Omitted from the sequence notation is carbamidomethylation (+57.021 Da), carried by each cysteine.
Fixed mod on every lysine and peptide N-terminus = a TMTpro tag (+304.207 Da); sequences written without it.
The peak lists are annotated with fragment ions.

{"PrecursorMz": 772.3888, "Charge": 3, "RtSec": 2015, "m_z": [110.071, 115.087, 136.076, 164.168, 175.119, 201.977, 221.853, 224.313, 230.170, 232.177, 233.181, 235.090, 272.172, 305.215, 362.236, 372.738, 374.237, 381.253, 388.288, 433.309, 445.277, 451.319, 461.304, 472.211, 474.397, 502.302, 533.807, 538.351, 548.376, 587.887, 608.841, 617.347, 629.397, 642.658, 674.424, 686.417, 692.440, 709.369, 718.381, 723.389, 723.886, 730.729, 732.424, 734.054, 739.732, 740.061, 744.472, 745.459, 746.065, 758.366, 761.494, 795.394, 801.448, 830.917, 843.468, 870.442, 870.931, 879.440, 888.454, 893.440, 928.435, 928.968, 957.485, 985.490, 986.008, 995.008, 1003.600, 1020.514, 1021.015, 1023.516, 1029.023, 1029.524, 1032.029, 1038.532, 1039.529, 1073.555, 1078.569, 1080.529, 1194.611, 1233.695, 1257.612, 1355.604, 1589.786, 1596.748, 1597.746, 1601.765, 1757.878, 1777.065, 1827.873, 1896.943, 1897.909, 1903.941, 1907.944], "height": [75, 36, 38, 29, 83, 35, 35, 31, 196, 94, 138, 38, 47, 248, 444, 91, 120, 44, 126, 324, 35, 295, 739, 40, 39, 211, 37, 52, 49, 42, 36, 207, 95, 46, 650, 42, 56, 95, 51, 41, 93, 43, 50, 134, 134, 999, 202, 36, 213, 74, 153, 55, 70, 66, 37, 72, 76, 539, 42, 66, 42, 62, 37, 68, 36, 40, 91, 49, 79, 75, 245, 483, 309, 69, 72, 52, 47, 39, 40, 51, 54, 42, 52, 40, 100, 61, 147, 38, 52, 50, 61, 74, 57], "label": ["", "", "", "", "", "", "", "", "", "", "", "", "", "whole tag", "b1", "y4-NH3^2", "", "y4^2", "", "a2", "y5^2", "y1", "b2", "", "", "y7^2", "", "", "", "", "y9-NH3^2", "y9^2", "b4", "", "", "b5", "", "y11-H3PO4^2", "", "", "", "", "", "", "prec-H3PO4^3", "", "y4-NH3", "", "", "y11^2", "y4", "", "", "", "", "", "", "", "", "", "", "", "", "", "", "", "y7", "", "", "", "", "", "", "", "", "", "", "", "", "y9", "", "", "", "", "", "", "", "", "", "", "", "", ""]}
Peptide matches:
1) GVPAGNS[Phospho]DTEGGQPGRK [very likely, 90%]
Chemical formula: C81[13C]14H158N25[15N]4O35P | Calculated monoisotopic mass: 2314.1564 Da | Intensity explained: 33% | Cleavages seen: 10 of 16 | Protein match: Apoptotic chromatin condensation inducer in the nucleus (ACIN1, Q9UKV3) | Location: 832-848 | Taxon: Homo sapiens | Neutral mass: 2314.145 Da | Order not shown by the fragments: P3-A4, S7-D8, T9-E10, P14-R16

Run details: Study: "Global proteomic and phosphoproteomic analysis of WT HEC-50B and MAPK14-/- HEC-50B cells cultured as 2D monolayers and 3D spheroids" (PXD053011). Species sampled: Homo sapiens. Protease for the digest: trypsin. For these measurements the instrument was Orbitrap Exploris 480 and fragmentation was done by HCD.